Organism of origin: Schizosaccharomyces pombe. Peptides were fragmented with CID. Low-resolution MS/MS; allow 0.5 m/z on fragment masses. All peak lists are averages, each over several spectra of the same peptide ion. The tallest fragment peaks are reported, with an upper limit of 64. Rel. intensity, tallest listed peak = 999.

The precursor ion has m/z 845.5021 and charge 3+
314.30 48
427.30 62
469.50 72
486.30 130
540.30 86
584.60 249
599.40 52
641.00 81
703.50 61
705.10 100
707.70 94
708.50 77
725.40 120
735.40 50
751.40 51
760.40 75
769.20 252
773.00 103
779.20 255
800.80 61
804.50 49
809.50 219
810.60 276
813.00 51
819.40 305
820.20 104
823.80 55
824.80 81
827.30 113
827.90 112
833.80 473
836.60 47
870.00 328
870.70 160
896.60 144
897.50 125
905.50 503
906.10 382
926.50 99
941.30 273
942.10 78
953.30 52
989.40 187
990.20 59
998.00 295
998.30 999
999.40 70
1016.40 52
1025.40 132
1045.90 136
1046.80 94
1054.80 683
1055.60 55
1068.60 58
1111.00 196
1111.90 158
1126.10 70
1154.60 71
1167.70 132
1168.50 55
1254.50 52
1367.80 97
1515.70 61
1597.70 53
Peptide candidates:
* SLLILNAATTQQITEKPLLPITR (0.99)
Intensity explained: 57% | Bonds covered: 15 of 22 | Species: Schizosaccharomyces pombe | Residues whose order the peaks leave open: S1-L3, T14-E15, P17-L18, P20-R23
Fragment matches:
mz,ion
314.30,b3
427.30,b4
469.50,y8^2+
486.30,y4
540.30,b5
584.60,y10^2+
599.40,y5
641.00,y11^2+
703.50,y19^3+
705.10,y12^2+
725.40,b7
769.20,y13^2+
809.50,y7
810.60,y14-H2O^2+ or y22-H2O^3+
819.40,y14^2+
870.00,y15^2+
896.60,y16-H2O^2+
905.50,y16^2+
941.30,y17^2+
998.30,y18^2+
1025.40,b19^2+
1054.80,y19^2+
1111.00,y20^2+
1167.70,y10
1168.50,y10 isotope
1367.80,b13